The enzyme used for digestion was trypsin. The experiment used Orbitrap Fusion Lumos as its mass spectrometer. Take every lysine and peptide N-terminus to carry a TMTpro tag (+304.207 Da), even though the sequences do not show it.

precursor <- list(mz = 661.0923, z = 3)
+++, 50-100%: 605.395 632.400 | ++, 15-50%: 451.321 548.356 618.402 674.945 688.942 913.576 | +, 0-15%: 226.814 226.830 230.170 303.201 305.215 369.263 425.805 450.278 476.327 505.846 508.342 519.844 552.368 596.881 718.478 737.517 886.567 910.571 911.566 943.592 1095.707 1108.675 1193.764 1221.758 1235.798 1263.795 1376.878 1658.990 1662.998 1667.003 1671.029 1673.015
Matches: {"KLTSGPALPGK": "almost certain, 99%"}
Modified residues: only the fixed ones; Calculated mass: 1980.2553 Da; Explained intensity: 66%; Backbone bonds with an ion: 10 of 10; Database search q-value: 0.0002; Observed mass: 1980.255 Da; Order taken from the database: none
Ion assignments:
y3: 605.395
b7++: 632.400
b8++: 688.942
b5++: 548.356
y1: 451.321
y2: 508.342
y3++: 303.201
b8: 1376.878
b4++: 519.844
y4: 718.478
b3++: 476.327
b7: 1263.795
cleaved tag: 305.215
b1++: 369.263
y6: 886.567
b2++: 425.805
y7: 943.592
b5: 1095.707
b6++: 596.881
b1: 737.517
a7: 1235.798